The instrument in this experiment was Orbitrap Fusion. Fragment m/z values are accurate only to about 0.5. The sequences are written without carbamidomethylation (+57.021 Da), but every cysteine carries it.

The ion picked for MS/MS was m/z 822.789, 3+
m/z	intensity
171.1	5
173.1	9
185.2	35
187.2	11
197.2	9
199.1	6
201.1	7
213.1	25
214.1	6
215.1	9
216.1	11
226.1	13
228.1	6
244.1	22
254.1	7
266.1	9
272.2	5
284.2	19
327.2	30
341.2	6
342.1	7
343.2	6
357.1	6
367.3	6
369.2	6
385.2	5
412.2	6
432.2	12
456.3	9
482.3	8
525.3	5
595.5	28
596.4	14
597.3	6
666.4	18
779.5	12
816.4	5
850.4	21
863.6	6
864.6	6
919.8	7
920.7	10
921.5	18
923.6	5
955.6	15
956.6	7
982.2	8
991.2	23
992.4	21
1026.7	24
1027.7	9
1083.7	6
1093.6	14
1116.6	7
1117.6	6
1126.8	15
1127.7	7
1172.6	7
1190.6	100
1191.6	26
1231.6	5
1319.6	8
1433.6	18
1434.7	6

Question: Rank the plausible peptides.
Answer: LTSLAAALDENK[Label:13C(6)15N(2)]DGK[Label:13C(6)15N(2)]VNIDDLVK[Label:13C(6)15N(2)]
Chance of being right: 99%

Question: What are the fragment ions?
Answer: 187.2 = a2 | 197.2 = b2-H2O | 215.1 = b2 | 254.1 = y2 | 284.2 = b3-H2O | 367.3 = y3 | 482.3 = y4 | 863.6 = y15++ | 923.6 = y8 | 955.6 = y17++ | 982.2 = y18-H2O++ | 991.2 = y18++ | 1026.7 = y19++ | 1116.6 = y10 | 1117.6 = y10 isotope | 1126.8 = y21++ | 1231.6 = y11

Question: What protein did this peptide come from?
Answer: Mitochondrial proton/calcium exchanger protein (LETM1, O95202), residues 668 to 690.

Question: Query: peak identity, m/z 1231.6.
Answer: The signal at m/z 1231.6 is annotated y11: the last 11 residues (DGKVNIDDLVK), charge 1+.

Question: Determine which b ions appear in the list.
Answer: b2.

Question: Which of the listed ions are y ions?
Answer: y2, y3, y4, y8, y10, y11, y15, y17, y18, y19 and y21.